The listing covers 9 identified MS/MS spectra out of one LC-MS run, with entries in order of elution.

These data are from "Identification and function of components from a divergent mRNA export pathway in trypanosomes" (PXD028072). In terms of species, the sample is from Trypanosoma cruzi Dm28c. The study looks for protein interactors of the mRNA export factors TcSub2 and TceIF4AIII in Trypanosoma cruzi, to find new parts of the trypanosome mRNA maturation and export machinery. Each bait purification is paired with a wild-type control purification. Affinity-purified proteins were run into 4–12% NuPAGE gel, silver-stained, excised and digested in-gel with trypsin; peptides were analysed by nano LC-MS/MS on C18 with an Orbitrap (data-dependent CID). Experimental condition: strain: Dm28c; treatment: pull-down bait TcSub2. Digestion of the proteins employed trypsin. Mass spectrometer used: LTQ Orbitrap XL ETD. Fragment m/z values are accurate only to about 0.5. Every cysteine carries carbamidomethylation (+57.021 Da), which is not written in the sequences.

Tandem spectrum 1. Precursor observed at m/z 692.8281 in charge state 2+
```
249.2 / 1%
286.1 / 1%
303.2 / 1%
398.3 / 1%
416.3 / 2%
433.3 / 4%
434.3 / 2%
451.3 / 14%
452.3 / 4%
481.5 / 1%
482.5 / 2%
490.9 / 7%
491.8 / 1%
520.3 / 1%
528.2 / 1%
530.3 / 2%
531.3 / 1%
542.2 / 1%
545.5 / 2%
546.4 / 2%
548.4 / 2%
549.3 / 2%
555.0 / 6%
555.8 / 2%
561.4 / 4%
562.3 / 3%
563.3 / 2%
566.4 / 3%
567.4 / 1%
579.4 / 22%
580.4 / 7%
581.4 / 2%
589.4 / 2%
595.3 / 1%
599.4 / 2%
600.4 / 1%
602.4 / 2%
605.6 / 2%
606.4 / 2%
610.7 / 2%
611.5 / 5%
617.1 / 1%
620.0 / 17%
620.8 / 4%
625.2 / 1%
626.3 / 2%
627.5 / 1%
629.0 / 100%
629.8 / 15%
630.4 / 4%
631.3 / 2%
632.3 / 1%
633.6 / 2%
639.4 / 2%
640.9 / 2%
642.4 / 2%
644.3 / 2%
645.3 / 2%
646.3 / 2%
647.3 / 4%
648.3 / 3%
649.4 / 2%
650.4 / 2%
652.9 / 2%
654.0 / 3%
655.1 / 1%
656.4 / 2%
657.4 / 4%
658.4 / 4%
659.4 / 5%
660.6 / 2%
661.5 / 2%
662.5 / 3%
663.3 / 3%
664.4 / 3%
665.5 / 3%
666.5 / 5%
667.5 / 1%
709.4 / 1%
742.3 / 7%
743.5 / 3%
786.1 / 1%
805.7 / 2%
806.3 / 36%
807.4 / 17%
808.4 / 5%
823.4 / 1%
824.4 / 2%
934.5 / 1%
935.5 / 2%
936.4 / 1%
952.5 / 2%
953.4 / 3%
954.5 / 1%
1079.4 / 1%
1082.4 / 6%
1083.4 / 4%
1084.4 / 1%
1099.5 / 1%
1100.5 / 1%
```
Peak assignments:
579.4,y4
433.3,b3 +FER
806.3,b6 +EED
953.4,b7 +F
1082.4,b8 +E
561.4,y4-18
580.4,y4 isotope
807.4,b6 isotope
954.5,b7 isotope
1083.4,b8 isotope
Possible peptides:
- FEREEDFERK | 0.99

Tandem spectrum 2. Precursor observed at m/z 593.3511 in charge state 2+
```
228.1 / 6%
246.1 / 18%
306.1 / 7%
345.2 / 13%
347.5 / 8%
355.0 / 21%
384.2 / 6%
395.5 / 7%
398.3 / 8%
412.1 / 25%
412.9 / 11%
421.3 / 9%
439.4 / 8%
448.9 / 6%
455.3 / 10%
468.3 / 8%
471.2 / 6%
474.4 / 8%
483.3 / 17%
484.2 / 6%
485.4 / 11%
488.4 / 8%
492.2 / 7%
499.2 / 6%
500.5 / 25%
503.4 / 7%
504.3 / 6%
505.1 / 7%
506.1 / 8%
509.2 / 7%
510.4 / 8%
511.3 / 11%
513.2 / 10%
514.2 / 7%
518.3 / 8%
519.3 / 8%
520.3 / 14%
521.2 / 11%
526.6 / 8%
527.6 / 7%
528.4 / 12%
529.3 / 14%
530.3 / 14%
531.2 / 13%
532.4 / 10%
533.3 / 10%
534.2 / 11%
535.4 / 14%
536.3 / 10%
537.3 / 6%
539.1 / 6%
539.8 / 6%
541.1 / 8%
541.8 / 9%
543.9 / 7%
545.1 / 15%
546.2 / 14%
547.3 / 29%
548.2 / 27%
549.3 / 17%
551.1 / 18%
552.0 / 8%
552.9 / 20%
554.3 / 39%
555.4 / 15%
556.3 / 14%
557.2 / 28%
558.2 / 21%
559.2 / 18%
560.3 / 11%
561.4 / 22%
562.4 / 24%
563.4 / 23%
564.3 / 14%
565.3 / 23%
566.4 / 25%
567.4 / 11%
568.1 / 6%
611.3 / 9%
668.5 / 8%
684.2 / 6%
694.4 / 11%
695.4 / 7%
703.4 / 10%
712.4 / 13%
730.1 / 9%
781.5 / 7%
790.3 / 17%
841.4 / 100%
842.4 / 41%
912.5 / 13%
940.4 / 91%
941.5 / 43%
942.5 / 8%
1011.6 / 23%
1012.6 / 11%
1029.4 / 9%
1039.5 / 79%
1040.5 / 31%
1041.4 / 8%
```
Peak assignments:
246.1,y2 +VK
345.2,y3 +V
474.4,y4 +E
703.4,y7 +AGT
1029.4,y10 +VQV
384.2,b3 +RVQ
483.3,b4 +V
554.3,b5 +A
611.3,b6 +G
712.4,b7 +T
841.4,b8 +E
940.4,b9 +V
1039.5,b10 +V
694.4,b7-18
455.3,a4
912.5,y9-18 or a9
484.2,b4 isotope
555.4,b5 isotope
842.4,b8 isotope
941.5,b9 isotope
1040.5,b10 isotope
Possible peptides:
- RVQVAGTEVVK | 0.99

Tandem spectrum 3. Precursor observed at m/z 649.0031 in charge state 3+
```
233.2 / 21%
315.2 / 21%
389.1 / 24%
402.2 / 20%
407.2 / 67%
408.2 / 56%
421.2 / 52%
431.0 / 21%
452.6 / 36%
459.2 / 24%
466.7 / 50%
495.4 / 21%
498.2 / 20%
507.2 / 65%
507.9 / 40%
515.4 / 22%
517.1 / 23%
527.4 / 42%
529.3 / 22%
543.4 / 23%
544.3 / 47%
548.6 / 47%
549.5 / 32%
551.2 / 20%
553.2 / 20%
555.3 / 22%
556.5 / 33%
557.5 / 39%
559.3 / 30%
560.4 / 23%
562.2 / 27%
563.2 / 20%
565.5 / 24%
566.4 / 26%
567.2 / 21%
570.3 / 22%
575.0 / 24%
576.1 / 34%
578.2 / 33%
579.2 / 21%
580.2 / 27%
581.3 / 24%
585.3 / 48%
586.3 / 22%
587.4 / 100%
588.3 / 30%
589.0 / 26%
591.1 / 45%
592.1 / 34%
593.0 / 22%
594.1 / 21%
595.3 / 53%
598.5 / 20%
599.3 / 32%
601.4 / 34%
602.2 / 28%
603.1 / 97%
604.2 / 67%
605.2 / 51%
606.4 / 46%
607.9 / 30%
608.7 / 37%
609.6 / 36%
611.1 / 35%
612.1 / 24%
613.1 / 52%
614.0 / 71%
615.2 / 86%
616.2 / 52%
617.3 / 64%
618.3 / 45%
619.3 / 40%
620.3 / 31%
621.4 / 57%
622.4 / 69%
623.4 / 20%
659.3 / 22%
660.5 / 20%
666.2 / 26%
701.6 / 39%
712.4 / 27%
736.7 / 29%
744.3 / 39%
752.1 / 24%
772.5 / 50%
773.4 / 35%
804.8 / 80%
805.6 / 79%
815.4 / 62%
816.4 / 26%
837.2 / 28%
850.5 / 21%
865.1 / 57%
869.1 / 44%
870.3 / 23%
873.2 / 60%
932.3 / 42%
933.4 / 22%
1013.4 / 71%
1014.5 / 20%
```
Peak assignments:
315.2,y3 +PAK
402.2,y4 +S
544.3,y6 +AA
615.2,y7 +A
744.3,y8 +E
815.4,y9 +A
1013.4,y11 +PT
507.2,y11^2
587.4,y12^2 +C
712.4,y14^2 +HL
873.2,y17^2 +AHI
659.3,b6
932.3,b8 +LC
601.4,b11^2 +PTA
666.2,b12^2 +E
701.6,b13^2 +A
736.7,b14^2 +A
515.4,b9^2 or b15^3
772.5,b15^2 or b7
816.4,y9 isotope
933.4,b8 isotope
1014.5,y11 isotope
Possible peptides:
- VTAHIHLCPTAEAAASPAK | 0.99

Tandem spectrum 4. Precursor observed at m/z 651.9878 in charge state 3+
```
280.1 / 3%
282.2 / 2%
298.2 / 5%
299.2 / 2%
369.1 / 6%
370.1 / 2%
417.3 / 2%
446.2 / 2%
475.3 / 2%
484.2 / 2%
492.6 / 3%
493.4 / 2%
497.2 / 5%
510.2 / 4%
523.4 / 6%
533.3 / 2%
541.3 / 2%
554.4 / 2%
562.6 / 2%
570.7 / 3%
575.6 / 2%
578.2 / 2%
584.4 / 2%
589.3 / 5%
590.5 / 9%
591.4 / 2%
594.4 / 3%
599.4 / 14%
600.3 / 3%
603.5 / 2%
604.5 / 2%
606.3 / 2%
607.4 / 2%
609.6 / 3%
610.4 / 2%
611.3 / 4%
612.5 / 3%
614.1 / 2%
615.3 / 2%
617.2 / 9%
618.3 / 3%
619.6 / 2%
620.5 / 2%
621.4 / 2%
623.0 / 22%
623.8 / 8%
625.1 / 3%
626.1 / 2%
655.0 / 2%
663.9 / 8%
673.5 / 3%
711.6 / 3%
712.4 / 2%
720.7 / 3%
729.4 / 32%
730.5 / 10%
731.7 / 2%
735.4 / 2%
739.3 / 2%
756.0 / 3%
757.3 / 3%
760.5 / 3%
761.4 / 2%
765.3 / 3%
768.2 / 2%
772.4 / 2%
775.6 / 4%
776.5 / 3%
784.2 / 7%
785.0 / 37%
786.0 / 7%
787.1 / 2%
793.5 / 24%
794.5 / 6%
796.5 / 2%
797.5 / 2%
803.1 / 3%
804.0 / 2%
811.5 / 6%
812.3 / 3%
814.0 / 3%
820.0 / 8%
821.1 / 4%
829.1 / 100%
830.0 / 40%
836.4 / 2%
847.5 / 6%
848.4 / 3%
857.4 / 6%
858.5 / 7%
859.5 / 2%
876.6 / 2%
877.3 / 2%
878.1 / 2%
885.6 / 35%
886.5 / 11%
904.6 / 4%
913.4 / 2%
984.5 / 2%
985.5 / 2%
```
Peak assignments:
510.2,y4
760.5,y6 +LH
847.5,y7 +S
599.4,y11^2
729.4,y13^2 +ME
793.5,y14^2 +Q
829.1,y15^2 +A
885.6,y16^2 +I
623.0,y17^3 +P
298.2,b3 +SPI
369.1,b4 +A
497.2,b5 +Q
590.5,y11-18^2
820.0,y15-18^2
617.2,y17-18^3
370.1,b4 isotope
761.4,y6 isotope
848.4,y7 isotope
Possible peptides:
- SPIAQMEGGVHSLHSFEK | 0.99

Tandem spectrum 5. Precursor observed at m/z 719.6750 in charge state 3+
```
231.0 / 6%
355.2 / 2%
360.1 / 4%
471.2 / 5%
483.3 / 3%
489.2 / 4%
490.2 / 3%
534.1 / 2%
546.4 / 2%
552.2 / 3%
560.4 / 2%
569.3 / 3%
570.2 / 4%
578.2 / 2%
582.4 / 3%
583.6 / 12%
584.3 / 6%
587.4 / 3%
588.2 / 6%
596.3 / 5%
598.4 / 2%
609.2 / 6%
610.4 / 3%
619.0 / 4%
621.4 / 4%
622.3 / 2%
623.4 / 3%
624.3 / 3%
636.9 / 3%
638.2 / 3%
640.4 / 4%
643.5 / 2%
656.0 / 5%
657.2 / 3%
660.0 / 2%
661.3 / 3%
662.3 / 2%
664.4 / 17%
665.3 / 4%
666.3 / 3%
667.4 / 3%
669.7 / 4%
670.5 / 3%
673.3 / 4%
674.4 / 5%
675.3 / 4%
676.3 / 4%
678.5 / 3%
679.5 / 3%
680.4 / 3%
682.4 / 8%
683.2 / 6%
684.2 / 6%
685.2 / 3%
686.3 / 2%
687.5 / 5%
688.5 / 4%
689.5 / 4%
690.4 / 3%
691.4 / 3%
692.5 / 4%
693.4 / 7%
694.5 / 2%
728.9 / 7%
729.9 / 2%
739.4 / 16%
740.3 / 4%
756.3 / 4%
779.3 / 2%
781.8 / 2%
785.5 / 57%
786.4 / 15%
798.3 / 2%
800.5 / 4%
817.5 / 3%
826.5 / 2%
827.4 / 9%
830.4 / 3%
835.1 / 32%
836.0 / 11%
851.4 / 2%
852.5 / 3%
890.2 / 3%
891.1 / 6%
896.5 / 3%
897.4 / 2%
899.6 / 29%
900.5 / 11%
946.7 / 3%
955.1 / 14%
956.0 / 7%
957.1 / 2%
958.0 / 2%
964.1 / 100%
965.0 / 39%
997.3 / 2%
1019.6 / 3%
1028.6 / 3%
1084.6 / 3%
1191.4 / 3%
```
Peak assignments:
355.2,y3 +HAK
483.3,y4 +Q
596.3,y5 +L
896.5,y7 +WN
1084.6,y9 +ST
664.4,y11^2 +NE
785.5,y13^2 +LE
835.1,y14^2 +V
899.6,y15^2 +E
964.1,y16^2 +E
360.1,b3 +TEE
489.2,b4 +E
588.2,b5 +V
830.4,b7 +LE
955.1,y16-18^2
Possible peptides:
- TEEEVLENESTWNLQHAK | 0.99

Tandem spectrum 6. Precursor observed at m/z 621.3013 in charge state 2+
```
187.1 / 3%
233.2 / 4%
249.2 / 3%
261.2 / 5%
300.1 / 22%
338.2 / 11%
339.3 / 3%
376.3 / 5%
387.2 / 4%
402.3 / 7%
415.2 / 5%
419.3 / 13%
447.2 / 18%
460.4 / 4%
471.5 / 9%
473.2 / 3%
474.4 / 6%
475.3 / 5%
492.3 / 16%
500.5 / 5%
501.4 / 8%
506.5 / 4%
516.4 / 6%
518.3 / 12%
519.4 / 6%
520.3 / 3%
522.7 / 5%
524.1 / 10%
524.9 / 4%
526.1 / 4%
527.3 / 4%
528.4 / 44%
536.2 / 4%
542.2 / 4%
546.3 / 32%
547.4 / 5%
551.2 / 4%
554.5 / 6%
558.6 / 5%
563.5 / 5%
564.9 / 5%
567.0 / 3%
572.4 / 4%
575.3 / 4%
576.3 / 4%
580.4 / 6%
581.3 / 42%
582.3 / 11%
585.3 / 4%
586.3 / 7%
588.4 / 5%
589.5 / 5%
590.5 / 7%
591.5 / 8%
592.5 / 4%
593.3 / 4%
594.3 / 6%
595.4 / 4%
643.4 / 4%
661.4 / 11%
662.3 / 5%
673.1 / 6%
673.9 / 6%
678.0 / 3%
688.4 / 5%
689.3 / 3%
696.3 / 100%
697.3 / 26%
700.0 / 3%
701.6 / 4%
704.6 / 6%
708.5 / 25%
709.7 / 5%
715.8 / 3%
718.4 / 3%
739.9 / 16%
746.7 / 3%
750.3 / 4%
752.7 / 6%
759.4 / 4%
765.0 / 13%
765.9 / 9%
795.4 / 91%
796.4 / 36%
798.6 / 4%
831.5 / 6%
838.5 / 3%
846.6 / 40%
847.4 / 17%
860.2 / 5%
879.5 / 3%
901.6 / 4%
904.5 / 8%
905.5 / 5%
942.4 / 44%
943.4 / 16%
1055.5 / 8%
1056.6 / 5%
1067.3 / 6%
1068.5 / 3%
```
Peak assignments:
338.2,y2 +YR
581.3,y4 +GW
696.3,y5 +D
795.4,y6 +V
942.4,y7 +F
1055.5,y8 +L
528.4,y8^2
187.1,b2 +GE
300.1,b3 +L
447.2,b4 +F
546.3,b5 +V
661.4,b6 +D
718.4,b7 +G
904.5,b8 +W
419.3,a4
518.3,a5
547.4,b5 isotope
582.3,y4 isotope
662.3,b6 isotope
697.3,y5 isotope
796.4,y6 isotope
905.5,b8 isotope
943.4,y7 isotope
1056.6,y8 isotope
Possible peptides:
- GELFVDGWYR | 0.99

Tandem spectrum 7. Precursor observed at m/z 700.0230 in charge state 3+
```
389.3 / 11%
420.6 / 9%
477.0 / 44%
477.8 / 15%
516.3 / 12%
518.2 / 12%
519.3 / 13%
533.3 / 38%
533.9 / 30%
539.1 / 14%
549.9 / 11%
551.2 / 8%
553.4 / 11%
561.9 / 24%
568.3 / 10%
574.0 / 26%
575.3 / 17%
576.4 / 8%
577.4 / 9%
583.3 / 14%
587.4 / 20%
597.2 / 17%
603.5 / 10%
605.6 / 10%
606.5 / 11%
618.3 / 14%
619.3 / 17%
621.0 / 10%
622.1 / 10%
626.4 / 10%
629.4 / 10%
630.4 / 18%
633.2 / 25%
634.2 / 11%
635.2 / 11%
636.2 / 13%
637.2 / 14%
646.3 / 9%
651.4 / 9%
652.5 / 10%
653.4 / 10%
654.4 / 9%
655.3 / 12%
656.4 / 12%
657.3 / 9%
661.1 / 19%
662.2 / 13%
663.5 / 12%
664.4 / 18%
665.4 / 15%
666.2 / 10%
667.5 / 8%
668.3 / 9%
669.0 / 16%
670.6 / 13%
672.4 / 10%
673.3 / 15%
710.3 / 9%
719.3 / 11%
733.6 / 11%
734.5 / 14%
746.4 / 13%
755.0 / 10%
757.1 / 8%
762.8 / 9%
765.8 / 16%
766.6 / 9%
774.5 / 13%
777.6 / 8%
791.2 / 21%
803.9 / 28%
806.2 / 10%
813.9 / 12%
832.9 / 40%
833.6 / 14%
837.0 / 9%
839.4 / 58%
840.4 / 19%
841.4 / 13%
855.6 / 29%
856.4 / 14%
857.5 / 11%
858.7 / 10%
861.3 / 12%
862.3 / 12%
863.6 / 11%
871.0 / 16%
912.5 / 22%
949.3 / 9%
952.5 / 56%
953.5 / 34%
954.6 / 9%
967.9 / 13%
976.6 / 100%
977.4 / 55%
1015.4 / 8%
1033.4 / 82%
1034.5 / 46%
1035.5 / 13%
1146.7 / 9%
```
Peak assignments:
389.3,y3 +LEK
518.2,y4 +E
633.2,y5 +D
746.4,y6 +L
861.3,y7 +D
1033.4,y9 +GD
574.0,y10^2 +L
630.4,y11^2 +I
597.2,b5
710.3,b6 +L
839.4,b7 +E
952.5,b8 +I
477.0,b8^2
533.3,b9^2 +L
561.9,b10^2 +G
619.3,b11^2 +D
733.6,b13^2 +DL
855.6,b15^2 +DE
976.6,b17^2 or y8
634.2,y5 isotope
840.4,b7 isotope
953.5,b8 isotope
1034.5,y9 isotope
Possible peptides:
- RLDPDLEILGDDLDELEK | 0.99

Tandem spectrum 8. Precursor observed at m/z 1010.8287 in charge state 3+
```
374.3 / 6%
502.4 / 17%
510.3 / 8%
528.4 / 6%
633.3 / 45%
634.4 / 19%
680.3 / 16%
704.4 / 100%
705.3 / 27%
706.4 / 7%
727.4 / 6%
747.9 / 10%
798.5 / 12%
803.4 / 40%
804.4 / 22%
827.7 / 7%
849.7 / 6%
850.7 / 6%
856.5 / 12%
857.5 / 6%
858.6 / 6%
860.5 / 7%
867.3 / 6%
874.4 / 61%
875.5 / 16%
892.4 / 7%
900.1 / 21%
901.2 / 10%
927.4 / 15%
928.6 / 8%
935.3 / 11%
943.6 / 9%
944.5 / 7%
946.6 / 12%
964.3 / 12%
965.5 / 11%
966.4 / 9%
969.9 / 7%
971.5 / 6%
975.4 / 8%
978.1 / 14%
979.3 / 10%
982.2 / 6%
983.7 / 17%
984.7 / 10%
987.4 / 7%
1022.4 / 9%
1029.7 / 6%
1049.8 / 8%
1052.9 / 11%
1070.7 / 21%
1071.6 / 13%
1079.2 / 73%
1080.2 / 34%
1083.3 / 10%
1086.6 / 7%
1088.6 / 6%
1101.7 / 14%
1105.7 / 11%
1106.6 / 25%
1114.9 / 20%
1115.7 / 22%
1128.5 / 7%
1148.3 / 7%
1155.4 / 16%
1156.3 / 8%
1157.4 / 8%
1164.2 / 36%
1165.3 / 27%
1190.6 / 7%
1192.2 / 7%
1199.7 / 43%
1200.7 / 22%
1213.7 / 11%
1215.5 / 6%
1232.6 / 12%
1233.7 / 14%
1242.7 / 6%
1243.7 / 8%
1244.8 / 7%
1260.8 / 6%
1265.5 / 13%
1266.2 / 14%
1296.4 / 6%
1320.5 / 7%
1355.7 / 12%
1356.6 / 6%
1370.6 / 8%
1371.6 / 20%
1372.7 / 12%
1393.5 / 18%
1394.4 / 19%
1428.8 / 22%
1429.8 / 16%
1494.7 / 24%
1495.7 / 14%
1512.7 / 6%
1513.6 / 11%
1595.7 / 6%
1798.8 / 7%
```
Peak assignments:
374.3,y3 +QAR
502.4,y4 +Q
633.3,y5 +M
704.4,y6 +A
803.4,y7 +V
874.4,y8 +A
987.4,y9 +L
1101.7,y10 +N
1232.6,y11 +M
1052.9,y21^2
927.4,b9
1128.5,b12 +GSG
1355.7,b15 +GGI
1798.8,b19
900.1,b19^2
1022.4,b21^2 +MN
1079.2,b22^2 +L
1114.9,b23^2 +A
1164.2,b24^2 +V
1199.7,b25^2 +A
1265.5,b26^2 +M
1393.5,b28^2 +QQ
1428.8,b29^2 +A
971.5,y19-18^2
1105.7,b23-18^2
1190.6,b25-18^2
856.5,b8 or y8-18
634.4,y5 isotope
705.3,y6 isotope
804.4,y7 isotope
875.5,y8 isotope
928.6,b9 isotope
1356.6,b15 isotope
Possible peptides:
- LAQQADTQAGSGGGISEQVMNLAVAMQQAR | 0.99

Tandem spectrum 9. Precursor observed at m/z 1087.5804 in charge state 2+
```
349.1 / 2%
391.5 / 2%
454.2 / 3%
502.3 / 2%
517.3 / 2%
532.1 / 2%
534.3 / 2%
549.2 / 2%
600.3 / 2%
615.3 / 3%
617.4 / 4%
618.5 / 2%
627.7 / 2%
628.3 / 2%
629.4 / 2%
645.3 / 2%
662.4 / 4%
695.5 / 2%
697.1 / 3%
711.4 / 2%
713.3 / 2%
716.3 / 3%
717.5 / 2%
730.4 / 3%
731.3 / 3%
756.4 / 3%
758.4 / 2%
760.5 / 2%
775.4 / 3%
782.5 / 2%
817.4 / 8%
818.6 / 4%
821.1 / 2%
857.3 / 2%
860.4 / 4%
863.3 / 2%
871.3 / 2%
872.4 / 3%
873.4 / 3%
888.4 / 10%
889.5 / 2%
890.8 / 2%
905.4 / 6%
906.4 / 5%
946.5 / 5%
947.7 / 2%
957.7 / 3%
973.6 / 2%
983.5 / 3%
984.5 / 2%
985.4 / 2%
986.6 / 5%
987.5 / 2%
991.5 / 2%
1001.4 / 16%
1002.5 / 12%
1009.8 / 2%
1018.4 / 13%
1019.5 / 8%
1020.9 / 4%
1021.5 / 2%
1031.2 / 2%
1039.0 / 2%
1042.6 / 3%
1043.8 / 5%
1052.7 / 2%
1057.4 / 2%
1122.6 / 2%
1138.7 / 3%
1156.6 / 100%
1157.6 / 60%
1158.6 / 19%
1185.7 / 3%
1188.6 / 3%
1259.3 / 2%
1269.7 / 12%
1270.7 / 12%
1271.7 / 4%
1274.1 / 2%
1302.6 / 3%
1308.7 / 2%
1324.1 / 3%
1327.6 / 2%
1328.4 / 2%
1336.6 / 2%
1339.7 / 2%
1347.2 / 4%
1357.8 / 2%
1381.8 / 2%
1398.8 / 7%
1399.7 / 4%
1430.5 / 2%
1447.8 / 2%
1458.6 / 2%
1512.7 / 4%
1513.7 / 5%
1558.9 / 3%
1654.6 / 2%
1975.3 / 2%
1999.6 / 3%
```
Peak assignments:
502.3,y4
615.3,y5 +L
716.3,y6 +T
817.4,y7 +T
946.5,y8 +E
1156.6,y10 +PL
1269.7,y11 +I
1398.8,y12 +E
1512.7,y13 +N
821.1,y14^2 +Q
957.7,y16^2 +IC
534.3,b4
662.4,b5 +Q
905.4,b7 +NE
1018.4,b8 +I
1458.6,b12
1138.7,y10-18
645.3,b5-17
888.4,b7-17
1001.4,b8-17
818.6,y7 isotope
889.5,b7-17 isotope
947.7,y8 isotope
1002.5,b8-17 isotope
1019.5,b8 isotope
1157.6,y10 isotope
1270.7,y11 isotope
1399.7,y12 isotope
Possible peptides:
- FLICQNEIPLETTLDVLR | 0.99